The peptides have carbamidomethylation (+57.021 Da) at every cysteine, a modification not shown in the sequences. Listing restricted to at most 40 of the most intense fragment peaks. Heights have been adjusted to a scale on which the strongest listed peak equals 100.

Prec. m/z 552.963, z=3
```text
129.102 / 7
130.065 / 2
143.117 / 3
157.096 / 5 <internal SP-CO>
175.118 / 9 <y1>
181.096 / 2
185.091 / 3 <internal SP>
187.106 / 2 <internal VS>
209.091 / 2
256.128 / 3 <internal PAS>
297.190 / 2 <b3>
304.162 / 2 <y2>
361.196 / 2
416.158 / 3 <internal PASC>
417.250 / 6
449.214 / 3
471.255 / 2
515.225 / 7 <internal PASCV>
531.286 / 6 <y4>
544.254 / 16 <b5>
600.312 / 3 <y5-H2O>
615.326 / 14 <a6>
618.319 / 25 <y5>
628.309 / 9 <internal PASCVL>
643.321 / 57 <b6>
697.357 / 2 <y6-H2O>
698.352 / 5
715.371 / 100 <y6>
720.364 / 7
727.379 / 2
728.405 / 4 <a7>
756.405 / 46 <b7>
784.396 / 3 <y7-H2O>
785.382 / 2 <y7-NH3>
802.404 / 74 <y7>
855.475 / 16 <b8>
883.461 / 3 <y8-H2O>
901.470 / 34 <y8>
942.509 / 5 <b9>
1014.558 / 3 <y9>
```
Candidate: KPASCVLVSPSNLER
Conf.: high, 99%
Mods: only the fixed ones
Monoisotopic mass: 1655.8665 Da
Matched intensity: 92%
Bond coverage: 10 of 14
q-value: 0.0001
Precursor neutral mass: 1655.867 Da
Residues whose order the peaks leave open: K1-A3, S4-C5, N12-L13

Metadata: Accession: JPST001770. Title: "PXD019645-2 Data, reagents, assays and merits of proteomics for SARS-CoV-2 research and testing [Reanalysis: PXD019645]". The digesting enzyme was trypsin. The instrument used was Orbitrap Fusion Lumos.